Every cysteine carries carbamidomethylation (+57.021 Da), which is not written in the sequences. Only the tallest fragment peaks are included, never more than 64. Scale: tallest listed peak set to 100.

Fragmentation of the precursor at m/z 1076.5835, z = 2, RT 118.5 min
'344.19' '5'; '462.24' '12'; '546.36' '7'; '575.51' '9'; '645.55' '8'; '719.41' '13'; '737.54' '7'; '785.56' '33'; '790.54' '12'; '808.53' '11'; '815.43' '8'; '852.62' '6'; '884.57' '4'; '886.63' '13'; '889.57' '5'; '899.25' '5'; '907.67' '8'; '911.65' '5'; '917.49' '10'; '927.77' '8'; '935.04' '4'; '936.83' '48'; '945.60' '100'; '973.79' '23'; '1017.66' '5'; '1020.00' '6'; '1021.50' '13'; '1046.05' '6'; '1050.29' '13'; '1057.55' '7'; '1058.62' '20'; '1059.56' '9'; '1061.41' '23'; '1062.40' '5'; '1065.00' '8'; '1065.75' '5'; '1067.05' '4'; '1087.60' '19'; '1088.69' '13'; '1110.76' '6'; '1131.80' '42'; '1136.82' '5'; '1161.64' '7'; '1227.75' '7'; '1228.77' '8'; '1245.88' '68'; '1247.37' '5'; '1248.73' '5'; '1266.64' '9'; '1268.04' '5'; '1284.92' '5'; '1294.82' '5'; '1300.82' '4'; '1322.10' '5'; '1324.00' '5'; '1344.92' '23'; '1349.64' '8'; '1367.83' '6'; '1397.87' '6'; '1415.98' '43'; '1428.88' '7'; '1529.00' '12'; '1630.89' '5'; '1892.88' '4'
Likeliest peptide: YVPYTIAVNGTSTPILSDLK (99%)
Elemental formula: C99H158N22O31; Error: +2.8 ppm; Share of listed intensity explained: 66%; Bond coverage: 11 of 19; Organism: Staphylococcus aureus; Neutral mass: 2151.152 Da
Identified fragments: y4 (462.24) | y5 (575.51) | b6-H2O (719.41) | b6 (737.54) | y7 (785.56) | b7-H2O (790.54) | b7 (808.53) | y8 (886.63) | b8-H2O (889.57) | b8 (907.67) | y18-H2O(2+) (936.83) | y18(2+) (945.60) | y9 (973.79) | b9 (1021.50) | y11 (1131.80) | b11-H2O (1161.64) | y12-H2O (1227.75) | y12-NH3 (1228.77) | y12 (1245.88) | b12-H2O (1248.73) | b12 (1266.64) | y13 (1344.92) | b13 (1367.83) | y14-H2O (1397.87) | y14 (1415.98) | y15 (1529.00)

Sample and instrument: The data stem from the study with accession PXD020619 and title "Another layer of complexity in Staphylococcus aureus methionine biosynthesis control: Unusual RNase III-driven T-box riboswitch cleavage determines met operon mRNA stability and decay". The sample comes from Staphylococcus aureus subsp. aureus str. Newman. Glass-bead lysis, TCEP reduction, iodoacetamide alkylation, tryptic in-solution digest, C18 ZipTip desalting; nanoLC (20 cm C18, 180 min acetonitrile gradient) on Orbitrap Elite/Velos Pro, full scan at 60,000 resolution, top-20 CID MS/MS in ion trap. enzyme=trypsin. Fragmentation method: CID. MS2 resolution: low (0.5 m/z tolerance).